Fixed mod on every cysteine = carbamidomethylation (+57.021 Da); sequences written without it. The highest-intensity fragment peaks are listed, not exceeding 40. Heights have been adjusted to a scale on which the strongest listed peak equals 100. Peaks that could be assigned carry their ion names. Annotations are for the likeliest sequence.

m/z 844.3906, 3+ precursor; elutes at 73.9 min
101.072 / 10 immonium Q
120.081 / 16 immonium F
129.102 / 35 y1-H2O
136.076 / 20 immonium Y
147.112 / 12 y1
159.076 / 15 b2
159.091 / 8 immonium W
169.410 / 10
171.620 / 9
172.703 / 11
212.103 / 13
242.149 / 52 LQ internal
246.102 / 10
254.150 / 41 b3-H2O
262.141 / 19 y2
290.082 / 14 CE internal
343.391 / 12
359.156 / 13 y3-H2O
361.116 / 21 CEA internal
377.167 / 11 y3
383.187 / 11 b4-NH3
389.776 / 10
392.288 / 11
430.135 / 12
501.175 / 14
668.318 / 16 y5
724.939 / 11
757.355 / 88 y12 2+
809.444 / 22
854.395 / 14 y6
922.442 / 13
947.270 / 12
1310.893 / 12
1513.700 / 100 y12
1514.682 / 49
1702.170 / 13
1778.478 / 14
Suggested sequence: GTLQCEASAVPSAEFQWYKDDK via the M+1 peak 90%
Monoisotopic mass: 2529.1482 Da | Bonds covered: 7 of 21 | Protein match: Neurotrimin (NTM, Q9P121) | Neutral mass: 2530.150 Da (M+1 peak)

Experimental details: In terms of species, the sample is from Homo sapiens. The sample: material: cerebrospinal fluid; method: label-free nanoLC-MS/MS, Q Exactive DDA Top12. Fragmentation | HCD.